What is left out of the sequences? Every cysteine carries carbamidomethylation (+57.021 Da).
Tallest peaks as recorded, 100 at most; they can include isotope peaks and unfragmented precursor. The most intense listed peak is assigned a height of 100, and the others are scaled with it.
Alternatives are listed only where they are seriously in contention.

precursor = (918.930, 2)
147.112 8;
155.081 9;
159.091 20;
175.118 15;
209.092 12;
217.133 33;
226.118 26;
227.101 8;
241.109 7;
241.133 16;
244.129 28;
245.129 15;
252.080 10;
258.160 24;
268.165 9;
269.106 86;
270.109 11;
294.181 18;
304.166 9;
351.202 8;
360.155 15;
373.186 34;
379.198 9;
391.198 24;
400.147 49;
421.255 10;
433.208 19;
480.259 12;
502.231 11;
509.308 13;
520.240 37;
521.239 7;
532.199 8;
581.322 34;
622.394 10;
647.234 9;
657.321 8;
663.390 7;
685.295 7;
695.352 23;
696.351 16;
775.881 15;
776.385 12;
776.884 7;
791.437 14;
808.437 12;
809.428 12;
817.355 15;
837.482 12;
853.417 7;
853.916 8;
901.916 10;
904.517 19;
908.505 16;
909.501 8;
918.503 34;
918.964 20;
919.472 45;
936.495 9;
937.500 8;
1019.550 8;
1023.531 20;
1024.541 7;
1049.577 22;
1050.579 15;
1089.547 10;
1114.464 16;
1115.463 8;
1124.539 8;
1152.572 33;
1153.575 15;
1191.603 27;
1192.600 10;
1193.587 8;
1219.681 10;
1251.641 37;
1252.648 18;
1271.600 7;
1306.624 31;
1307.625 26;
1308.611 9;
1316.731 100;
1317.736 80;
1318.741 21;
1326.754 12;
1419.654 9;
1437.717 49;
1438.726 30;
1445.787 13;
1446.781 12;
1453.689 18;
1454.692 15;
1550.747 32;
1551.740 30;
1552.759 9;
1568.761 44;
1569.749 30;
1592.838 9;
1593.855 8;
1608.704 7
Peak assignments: 269.106 (b2); 1437.717 (y11); 400.147 (b3); 1568.761 (y12); 1251.641 (y10); 581.322 (y4); 1152.572 (y9); 1550.747 (y12-H2O); 1438.726 (y11 iso1); 1551.740 (y12-H2O iso1); 391.198 (internal DKF); 1023.531 (y8); 159.091 (imm W); 1252.648 (y10 iso1); 908.505 (y7); 175.118 (y1); 1153.575 (y9 iso1); 775.881 (y12-H2O²⁺); 776.385 (y12-H2O²⁺ iso1); 809.428 (y6); 270.109 (b2 iso1); 909.501 (y7 iso1); 853.916 (y13²⁺ iso1); 685.295 (b5); 1024.541 (y8 iso1); 776.884 (y12-H2O²⁺ iso2); 241.109 (a2); 853.417 (y13²⁺)
Peptide call: MHMWVEDVLDKFMR (very strong)
Calculated monoisotopic mass: 1835.8521 Da; Intensity explained: 35%; Cleavages seen: 10 of 13; Source protein: Prenylcysteine oxidase 1 (PCYOX1, Q9UHG3); Residues: 152-165; Observed mass: 1835.845 Da; Order not fixed by the main ion series: L9-D10, K11-M13
Probable co-eluting peptide: WVPFDGDDIQLEFVR (2+, m/z 918.45): 421.255 (y3); 791.437 (y6); 817.355 (b7); 1019.550 (y8); 1191.603 (y10); 1306.624 (y11); 1453.689 (y12)

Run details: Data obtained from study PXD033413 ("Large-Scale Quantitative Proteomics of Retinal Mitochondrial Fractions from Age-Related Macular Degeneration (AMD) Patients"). Sample species: Homo sapiens. The sample: material: retinal pigment epithelium, organelle-enriched fraction; clinical group: early AMD (Minnesota Grading System stage 2). Proteins were subjected to digestion with trypsin. Measured on Orbitrap Fusion Lumos.